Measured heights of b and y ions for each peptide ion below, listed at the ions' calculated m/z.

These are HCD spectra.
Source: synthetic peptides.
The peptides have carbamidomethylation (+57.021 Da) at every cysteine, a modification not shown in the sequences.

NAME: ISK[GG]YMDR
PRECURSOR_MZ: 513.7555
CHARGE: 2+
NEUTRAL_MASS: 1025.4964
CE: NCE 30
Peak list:
175.119  230 "y1"
201.123  130 "b2"
290.146  90 "y2"
413.697  170 "y5^2"
421.186  160 "y3"
443.261  60 "b3"
457.213  360 "y6^2"
584.250  639 "y4"
826.388  430 "y5"
913.420  999 "y6"

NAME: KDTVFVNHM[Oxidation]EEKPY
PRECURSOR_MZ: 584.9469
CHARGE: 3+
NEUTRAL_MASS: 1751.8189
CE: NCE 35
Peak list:
182.081  40 "y1"
244.129  110 "b2"
279.134  999 "y2"
345.177  20 "b3"
407.229  40 "y3"
444.245  20 "b4"
471.246  30 "b8^2"
475.208  30 "y7^2"
532.229  10 "y8^2"
536.271  20 "y4"
591.314  20 "b5"
655.298  20 "y10^2"
665.314  20 "y5"
673.806  10 "b11^2"
690.382  20 "b6"
804.425  20 "b7"
812.349  20 "y6"
812.869  10 "y13^2"

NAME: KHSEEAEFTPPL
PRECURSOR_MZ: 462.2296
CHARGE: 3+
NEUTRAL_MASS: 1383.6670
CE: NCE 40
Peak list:
132.102  60 "y1"
229.155  999 "y2"
266.161  130 "b2"
306.143  10 "b5^2"
326.207  470 "y3"
341.661  80 "b6^2"
353.193  30 "b3"
406.183  200 "b7^2"
479.717  90 "b8^2"
482.236  40 "b4"
530.241  50 "b9^2"
611.278  80 "b5"
682.315  140 "b6"
811.358  390 "b7"
958.427  130 "b8"
1059.474  10 "b9"

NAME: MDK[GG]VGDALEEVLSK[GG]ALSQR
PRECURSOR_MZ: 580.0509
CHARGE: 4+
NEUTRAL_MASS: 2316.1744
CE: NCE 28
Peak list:
175.119  90 "y1"
247.075  120 "b2"
252.150  40 "y4^2"
287.669  10 "y5^2"
303.178  120 "y2"
380.668  50 "b6^2"
390.210  789 "y3"
408.738  150 "y6^2"
416.187  170 "b7^2"
452.254  370 "y7^2"
458.584  30 "y11^3"
472.729  110 "b8^2"
489.213  110 "b3"
496.279  100 "y12^3"
503.294  490 "y4"
508.796  460 "y8^2"
537.250  60 "b9^2"
558.330  320 "y9^2"
574.331  589 "y5"
588.281  140 "b4"
601.772  130 "b10^2"
605.637  20 "b15^3"
610.330  20 "y16^3"
622.852  440 "y10^2"
645.302  40 "b5"
651.306  80 "b11^2"
672.342  20 "b17^3"
687.373  999 "y11^2"
691.043  90 "y17^3"
707.848  30 "b12^2"
729.385  120 "y18^3"
743.915  230 "y12^2"
760.329  160 "b6"
779.433  80 "y13^2"
816.469  150 "y6"
831.367  689 "b7"
836.947  40 "y14^2"
865.458  110 "y15^2"
872.433  30 "b14^2"
903.501  450 "y7"
907.951  60 "b15^2"
914.992  30 "y16^2"
944.451  200 "b8"
1016.585  240 "y8"
1073.493  50 "b9"
1115.653  40 "y9"
1202.536  80 "b10"
1244.696  20 "y10"
1301.604  30 "b11"